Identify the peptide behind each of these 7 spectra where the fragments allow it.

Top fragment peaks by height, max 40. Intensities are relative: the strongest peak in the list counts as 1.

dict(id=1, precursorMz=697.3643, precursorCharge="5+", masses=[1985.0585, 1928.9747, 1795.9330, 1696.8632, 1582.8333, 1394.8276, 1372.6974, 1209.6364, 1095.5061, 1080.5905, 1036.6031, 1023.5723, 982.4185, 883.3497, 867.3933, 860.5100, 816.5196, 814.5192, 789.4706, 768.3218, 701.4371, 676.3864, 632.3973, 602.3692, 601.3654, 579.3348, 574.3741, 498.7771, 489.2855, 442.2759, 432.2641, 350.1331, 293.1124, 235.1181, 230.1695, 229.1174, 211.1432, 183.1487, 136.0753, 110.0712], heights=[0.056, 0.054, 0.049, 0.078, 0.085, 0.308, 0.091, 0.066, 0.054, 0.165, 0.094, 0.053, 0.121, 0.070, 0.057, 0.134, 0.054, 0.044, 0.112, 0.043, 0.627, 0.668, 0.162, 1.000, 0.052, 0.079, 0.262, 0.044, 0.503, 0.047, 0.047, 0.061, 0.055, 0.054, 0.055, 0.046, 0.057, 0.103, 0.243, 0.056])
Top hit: no confident match

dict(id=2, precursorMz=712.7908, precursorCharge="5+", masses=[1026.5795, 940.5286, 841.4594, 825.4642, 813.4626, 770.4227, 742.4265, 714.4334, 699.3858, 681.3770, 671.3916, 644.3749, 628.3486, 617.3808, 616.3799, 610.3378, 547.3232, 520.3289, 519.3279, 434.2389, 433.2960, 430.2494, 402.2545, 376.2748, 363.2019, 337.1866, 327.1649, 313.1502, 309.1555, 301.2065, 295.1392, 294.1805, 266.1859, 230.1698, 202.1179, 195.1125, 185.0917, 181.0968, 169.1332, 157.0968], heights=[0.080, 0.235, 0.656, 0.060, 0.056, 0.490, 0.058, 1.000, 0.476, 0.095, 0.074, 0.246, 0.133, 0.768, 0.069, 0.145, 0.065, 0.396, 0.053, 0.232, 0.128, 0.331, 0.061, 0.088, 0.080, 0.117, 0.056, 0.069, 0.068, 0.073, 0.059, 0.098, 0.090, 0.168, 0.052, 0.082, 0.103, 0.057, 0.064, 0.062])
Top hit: no confident match

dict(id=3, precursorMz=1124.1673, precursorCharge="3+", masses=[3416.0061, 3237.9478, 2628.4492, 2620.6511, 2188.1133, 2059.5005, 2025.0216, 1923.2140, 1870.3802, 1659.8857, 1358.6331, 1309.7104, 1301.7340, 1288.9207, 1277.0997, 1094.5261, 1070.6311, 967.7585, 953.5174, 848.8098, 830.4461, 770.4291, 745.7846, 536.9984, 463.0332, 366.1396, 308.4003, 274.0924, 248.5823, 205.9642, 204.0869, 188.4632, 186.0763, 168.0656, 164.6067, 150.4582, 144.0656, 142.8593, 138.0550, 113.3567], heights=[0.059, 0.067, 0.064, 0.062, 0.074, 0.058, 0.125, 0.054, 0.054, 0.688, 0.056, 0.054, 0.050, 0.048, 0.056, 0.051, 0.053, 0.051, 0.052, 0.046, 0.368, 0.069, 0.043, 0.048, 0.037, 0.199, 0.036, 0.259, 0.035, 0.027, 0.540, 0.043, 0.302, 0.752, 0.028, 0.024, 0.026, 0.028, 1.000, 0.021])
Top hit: no reliable match

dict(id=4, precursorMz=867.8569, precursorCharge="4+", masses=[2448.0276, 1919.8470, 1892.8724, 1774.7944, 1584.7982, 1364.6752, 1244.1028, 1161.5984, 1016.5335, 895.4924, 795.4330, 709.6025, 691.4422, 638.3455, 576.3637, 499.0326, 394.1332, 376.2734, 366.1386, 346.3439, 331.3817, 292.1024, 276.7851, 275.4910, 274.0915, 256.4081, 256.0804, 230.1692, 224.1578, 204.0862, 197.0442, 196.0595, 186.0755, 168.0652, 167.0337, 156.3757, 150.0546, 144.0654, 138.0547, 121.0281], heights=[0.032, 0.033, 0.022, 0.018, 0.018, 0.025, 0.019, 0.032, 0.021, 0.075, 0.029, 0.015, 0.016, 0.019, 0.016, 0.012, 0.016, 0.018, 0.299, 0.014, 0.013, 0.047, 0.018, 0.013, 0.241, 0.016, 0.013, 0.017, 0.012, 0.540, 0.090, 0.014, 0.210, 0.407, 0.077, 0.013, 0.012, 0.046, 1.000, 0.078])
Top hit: none found

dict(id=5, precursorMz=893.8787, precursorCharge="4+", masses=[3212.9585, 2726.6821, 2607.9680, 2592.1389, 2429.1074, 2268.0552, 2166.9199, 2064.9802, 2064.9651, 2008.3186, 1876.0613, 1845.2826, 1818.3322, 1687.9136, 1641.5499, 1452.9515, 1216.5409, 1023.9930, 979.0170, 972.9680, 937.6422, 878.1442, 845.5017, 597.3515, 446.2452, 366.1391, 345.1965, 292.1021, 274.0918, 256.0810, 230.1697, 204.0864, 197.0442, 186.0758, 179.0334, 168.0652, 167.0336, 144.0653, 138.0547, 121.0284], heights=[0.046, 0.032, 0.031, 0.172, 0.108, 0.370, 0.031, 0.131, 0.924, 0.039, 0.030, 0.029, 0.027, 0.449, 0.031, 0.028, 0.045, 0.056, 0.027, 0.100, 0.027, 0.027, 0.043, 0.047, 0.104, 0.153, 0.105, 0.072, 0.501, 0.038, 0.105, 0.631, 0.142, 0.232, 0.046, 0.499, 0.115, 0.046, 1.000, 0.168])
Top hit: none found

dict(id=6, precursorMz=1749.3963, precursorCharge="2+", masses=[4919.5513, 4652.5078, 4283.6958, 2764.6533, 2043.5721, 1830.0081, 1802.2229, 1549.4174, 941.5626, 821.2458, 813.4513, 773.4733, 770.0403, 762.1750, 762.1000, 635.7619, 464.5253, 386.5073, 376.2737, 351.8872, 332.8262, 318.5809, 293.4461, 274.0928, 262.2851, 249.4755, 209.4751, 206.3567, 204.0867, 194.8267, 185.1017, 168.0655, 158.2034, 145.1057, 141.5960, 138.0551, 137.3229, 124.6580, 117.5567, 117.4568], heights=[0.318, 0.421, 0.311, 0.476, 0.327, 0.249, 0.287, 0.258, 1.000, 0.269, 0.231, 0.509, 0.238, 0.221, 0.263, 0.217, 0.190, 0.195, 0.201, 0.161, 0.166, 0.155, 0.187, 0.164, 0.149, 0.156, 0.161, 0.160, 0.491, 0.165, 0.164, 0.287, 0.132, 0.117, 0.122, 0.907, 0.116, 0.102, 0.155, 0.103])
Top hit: unknown

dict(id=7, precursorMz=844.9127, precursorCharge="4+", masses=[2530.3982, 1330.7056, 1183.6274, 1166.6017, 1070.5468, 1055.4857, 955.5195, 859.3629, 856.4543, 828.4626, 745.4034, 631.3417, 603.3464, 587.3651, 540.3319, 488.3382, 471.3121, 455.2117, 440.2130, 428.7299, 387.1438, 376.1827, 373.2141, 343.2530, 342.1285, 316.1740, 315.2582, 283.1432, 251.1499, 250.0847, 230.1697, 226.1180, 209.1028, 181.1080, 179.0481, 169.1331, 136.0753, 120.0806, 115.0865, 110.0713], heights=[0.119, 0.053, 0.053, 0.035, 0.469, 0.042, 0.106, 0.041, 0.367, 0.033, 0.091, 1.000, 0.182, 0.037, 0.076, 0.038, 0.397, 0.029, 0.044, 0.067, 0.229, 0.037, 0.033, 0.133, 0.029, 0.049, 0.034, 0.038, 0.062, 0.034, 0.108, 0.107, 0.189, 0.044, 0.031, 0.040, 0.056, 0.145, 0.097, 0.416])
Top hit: unidentified

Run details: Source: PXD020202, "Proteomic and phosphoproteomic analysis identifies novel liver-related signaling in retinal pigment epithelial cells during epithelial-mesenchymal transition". The sample is from Homo sapiens. Enzymatic digestion was performed using trypsin. Instrument used: Q Exactive. The software merged each recognised isotope cluster into one peak at charge 1.